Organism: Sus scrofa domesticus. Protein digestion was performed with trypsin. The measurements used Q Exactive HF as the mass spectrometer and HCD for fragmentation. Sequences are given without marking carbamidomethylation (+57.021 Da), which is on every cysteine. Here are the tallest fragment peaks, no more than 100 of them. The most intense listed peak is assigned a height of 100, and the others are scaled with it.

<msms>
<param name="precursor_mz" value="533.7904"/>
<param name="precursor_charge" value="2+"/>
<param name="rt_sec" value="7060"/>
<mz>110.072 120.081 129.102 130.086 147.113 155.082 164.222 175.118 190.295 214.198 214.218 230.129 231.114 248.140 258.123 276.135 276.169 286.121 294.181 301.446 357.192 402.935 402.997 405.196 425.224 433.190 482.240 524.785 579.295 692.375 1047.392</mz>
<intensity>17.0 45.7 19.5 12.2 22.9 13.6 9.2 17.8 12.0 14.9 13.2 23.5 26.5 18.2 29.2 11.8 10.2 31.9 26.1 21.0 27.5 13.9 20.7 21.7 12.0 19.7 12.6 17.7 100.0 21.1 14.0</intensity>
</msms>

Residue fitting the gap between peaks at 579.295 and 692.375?
Peak-to-peak difference 113.080; matches leucine or isoleucine (L/I), residue mass 113.084.

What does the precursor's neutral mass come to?
Multiplying (m/z − 1.00728) by 2 gives a neutral mass of 1065.566 Da.

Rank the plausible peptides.
QFVIPGMFK (0.99)

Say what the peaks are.
147.113	y1
294.181	y2
425.224	y3
482.240	y4
579.295	y5
692.375	y6
276.135	b2
129.102	y1-H2O
130.086	y1-NH3
276.169	y2-H2O
258.123	b2-H2O
357.192	b3-H2O
248.140	a2
524.785	precursor-H2O(2+)
155.082	internal-PG
286.121	internal-PGM
433.190	internal-PGMF
120.081	Imm-F

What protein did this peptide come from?
Cytoplasmic aconitate hydratase (ACO1, A0A0B8RTY4), residues 602 to 610.

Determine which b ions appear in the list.
b2.